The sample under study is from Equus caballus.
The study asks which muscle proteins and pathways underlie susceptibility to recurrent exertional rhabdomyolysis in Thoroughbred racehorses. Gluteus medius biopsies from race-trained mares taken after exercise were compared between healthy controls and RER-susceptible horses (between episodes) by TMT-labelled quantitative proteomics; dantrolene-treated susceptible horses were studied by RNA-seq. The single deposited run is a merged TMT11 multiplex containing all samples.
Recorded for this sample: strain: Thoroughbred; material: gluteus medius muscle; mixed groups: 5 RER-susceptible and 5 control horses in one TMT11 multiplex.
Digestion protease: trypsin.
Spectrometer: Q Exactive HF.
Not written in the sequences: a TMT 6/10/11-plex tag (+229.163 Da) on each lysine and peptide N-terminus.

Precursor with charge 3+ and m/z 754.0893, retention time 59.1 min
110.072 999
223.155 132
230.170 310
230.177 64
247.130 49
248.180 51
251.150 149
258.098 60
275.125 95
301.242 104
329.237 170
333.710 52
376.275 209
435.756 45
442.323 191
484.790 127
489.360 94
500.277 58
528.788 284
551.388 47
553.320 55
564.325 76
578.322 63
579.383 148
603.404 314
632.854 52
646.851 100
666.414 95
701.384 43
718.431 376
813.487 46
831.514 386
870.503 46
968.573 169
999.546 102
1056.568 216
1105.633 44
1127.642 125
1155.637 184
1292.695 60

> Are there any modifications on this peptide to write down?
Nope.

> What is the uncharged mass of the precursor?
It is 2259.246 Da, since (m/z − 1.00728) × 3 gives that value.

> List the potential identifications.
VLHSFGEGVHHLDNLK
Estimated confidence: almost certain

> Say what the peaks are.
110.072 = imm(H), 223.155 = int(LH-CO), 230.170 = tag ion, 247.130 = int(HH-CO), 251.150 = int(LH), 275.125 = int(HH), 301.242 = a1, 329.237 = b1, 333.710 = b4++, 376.275 = y1, 435.756 = b6++, 442.323 = b2, 484.790 = y6++, 489.360 = y2, 500.277 = b7++, 528.788 = b8++, 551.388 = a3, 553.320 = y7++, 578.322 = b9++, 579.383 = b3, 603.404 = y3, 646.851 = b10++, 666.414 = b4, 718.431 = y4, 813.487 = b5, 831.514 = y5, 870.503 = b6, 968.573 = y6, 999.546 = b7, 1056.568 = b8, 1105.633 = y7, 1127.642 = a9, 1155.637 = b9, 1292.695 = b10

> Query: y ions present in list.
y1, y2, y3, y4, y5, y6 and y7.

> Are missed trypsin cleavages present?
No.

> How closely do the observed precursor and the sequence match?
Theoretical m/z 754.0916; mass error -3.1 ppm.